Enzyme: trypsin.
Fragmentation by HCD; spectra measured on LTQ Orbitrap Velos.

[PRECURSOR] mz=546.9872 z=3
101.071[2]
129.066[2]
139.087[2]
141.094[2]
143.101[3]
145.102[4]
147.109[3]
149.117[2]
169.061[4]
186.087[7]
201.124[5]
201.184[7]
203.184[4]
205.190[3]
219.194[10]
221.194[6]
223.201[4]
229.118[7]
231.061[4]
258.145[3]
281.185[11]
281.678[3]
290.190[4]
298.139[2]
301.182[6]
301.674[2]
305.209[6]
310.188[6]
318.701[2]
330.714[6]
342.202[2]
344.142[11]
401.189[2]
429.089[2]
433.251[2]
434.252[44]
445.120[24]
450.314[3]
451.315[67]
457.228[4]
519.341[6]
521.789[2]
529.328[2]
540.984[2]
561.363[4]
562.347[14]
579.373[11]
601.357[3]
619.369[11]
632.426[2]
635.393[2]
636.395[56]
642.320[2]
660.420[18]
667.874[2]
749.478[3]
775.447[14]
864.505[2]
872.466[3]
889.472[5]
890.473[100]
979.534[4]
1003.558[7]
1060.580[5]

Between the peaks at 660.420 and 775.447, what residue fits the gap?
Difference 115.027, in line with aspartate (D) (residue mass 115.027).

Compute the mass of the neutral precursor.
Neutral mass: 1637.940 Da; formula: (m/z − 1.00728) × 3.

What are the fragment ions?
451.315  y1
579.373  y2
290.190  y2^2
636.395  y3
318.701  y3^2
749.478  y4
864.505  y5
979.534  y6
434.252  b1
660.420  b3
775.447  b4
890.473  b5
1003.558  b6
1060.580  b7
561.363  y2-H2O
562.347  y2-NH3
281.678  y2-NH3^2
619.369  y3-NH3
310.188  y3-NH3^2
529.328  b2-H2O
872.466  b5-H2O
519.341  a2
632.426  a3
540.984  precursor-H2O^3
186.087  GQ internal
201.124  ID-CO internal
229.118  ID internal
231.061  DD internal
342.202  IID internal
344.142  IDD internal
457.228  IIDD internal
101.071  immonium Q
305.209  intact tag

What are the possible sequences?
(itraq8)-EIIDDLGQK(itraq8)
Certainty: 99%
Other contenders: none close

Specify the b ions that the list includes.
b1, b3, b4, b5, b6 and b7.